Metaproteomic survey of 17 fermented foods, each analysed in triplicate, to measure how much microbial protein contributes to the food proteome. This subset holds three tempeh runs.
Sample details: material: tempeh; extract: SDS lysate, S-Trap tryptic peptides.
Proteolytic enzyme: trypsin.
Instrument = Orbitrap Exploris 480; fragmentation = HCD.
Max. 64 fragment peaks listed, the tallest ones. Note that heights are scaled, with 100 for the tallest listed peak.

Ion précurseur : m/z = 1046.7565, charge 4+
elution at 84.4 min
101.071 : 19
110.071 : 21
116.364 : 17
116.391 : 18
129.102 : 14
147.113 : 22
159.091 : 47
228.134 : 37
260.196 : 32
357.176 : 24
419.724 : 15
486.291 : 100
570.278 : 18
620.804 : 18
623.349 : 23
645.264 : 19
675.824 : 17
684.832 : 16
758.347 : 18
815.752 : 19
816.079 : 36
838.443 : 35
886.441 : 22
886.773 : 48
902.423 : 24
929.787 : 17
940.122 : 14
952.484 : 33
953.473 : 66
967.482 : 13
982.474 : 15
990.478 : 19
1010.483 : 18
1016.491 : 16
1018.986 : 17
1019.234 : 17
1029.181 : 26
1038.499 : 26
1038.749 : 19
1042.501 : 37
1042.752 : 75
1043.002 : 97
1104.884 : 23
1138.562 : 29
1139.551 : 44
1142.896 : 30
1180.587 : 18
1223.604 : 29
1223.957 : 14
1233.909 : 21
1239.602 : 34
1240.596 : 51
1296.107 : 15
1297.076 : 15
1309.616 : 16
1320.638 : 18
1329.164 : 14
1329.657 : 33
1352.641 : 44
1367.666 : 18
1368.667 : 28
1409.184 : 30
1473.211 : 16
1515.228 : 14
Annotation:
- y1 +K, 147.113
- y2 +L, 260.196
- y4 +PE, 486.291
- y5 +H, 623.349
- y7 +SQ, 838.443
- y7^2, 419.724
- y8 +N[Deamidated], 953.473
- y9 +W, 1139.551
- y9^2, 570.278
- y10 +T, 1240.596
- y10^2, 620.804
- y11 +Q, 1368.667
- y11^2, 684.832
- y21^2, 1223.604
- y21^3, 816.079
- y23^2 +PD, 1329.657
- y23^3, 886.773
- y24^3 +E, 929.787
- y25^3 +L, 967.482
- y27^3 +NA, 1029.181
- y29^3 +NL, 1104.884
- y30^3 +N, 1142.896
- y31^3 +L, 1180.587
- b2 +LN, 228.134
- b3 +E, 357.176
- b5 +C[Carbamidomethyl]Q, 645.264
- b6 +L, 758.347
- b17^2, 1016.491
- y1-18, 129.102
- y11-18^2, 675.824
- y18-17^2, 1018.986
- y23-18^2, 1320.638
- prec-17^4, 1042.501
- imm Q, 101.071
- imm H, 110.071
- imm W, 159.091
- prec-17^4 M+1, 1042.752
- prec-17^4 M+2, 1043.002
Potential peptides: {"LNEC[Carbamidomethyl]QLNNLNALEPDHRVESEGGLIQTWN[Deamidated]SQHPELK": 0.70, "LNEC[Carbamidomethyl]QLNNLN[Deamidated]ALEPDHRVESEGGLIQTWNSQHPELK": 0.05, "LNEC[Carbamidomethyl]QLNN[Deamidated]LNALEPDHRVESEGGLIQTWNSQHPELK": 0.05, "LNEC[Carbamidomethyl]QLN[Deamidated]NLNALEPDHRVESEGGLIQTWNSQHPELK": 0.05}
Neutral mass: 4182.997 Da